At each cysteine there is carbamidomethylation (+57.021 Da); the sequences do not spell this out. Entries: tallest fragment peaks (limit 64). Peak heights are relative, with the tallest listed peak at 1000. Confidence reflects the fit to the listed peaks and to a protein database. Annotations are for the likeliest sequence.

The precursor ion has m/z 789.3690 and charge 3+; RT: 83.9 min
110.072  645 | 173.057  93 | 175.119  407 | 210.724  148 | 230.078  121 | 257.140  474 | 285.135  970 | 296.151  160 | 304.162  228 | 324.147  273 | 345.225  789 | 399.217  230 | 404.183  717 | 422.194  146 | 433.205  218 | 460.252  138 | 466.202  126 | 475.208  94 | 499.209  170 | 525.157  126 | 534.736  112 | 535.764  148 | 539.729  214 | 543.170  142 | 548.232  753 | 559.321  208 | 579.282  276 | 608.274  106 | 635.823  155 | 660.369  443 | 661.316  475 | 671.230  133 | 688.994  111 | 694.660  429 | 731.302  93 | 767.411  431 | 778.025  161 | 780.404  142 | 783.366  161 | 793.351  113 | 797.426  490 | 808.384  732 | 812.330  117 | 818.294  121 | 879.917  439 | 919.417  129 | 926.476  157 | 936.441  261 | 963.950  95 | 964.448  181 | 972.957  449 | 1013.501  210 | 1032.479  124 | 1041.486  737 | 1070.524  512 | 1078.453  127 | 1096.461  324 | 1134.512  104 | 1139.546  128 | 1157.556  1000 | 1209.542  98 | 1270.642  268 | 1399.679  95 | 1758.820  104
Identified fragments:
ion	m/z
y1	175.12
y3	345.23
y4	460.25
y5	559.32
y6	660.37
y7	797.43
y7 2+	399.22
y8	926.48
y9	1013.50
y10	1070.52
y10 2+	535.76
y11	1157.56
y11 2+	579.28
y12	1270.64
y12 2+	635.82
y13	1399.68
y18	1758.82
y18 2+	879.92
y19 2+	972.96
y20 2+	1041.49
y20 3+	694.66
b2	285.14
b3	422.19
b4	608.27
b7	793.35
b10	1096.46
b11	1209.54
y7-NH3	780.40
y11-H2O	1139.55
y19-H2O 2+	963.95
y19-NH3 2+	964.45
y20-H2O 2+	1032.48
b3-H2O	404.18
b5-H2O 2+	324.15
b9-H2O 2+	475.21
b10-H2O	1078.45
b10-H2O 2+	539.73
a2	257.14
precursor-H2O 3+	783.37
internal-DG	173.06
imm H	110.07
Assignment: HFHWGGASSEISGSEHTVDGIR (prob. 0.99)
Precursor error: +0.7 ppm
Matched intensity: 71%
From protein: Carbonic anhydrase 6 (CA6, P23280)
Residues: 111-132
Protein's organism: Homo sapiens
Neutral mass: 2365.085 Da
Order taken from the database: H1-F2, G5-A7, G20-I21

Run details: The sample analysed here came from Homo sapiens. Recorded for this sample: material: stimulated saliva; extract: LysC and trypsin digest; method: nano-LC C18 reversed phase, Q Exactive HF, top12 DDA HCD. Which fragmentation method? HCD.